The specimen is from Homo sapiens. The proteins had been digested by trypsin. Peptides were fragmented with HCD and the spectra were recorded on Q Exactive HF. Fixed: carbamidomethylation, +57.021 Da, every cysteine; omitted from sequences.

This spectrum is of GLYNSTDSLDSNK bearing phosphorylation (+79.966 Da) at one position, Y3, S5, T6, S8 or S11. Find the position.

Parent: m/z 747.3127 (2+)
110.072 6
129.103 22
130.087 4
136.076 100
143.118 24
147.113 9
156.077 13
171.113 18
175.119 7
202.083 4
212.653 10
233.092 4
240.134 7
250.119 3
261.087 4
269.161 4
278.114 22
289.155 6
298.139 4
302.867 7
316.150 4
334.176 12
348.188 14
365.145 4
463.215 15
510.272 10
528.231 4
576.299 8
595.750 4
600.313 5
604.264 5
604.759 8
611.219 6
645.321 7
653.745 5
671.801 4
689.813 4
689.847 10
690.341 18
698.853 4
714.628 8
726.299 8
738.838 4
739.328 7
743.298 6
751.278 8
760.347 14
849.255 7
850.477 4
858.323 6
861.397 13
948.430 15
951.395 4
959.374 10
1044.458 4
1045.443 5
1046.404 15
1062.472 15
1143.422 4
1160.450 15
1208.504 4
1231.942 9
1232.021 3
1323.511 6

Putting the modification on S8 matches y6 at 743.298 and y7 at 858.323; putting it on T6 does not. S8, not S5, is consistent with y6 at 743.298, y7 at 858.323 and y8 at 959.374. S8 accounts for y3 at 348.188, y4 at 463.215 and y5 at 576.299, which S11 cannot do. Site = S8; peptide = GLYNSTDS[Phospho]LDSNK.

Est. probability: 99%
Assigned peaks: 136.076 [immonium Y]; 143.118 [a2]; 278.114 [internal-YN]; 129.103 [y1-18]; 171.113 [b2]; 948.430 [y9-98]; 1062.472 [y10-98]; 463.215 [y4]; 1160.450 [y10]; 1046.404 [y9]; 760.347 [y7-98]; 348.188 [y3]; 861.397 [y8-98]; 334.176 [b3]; 959.374 [y8]; 147.113 [y1]; 576.299 [y5]; 645.321 [y6-98]; 1323.511 [y11]; 743.298 [y6]; 858.323 [y7]; 653.745 [y11-17^2]; 202.083 [internal-NS]; 130.087 [y1-17]; 1143.422 [y10-17]; 316.150 [internal-LDS]; 365.145 [internal-YNS]; 298.139 [internal-LDS-18]; 250.119 [internal-YN-28]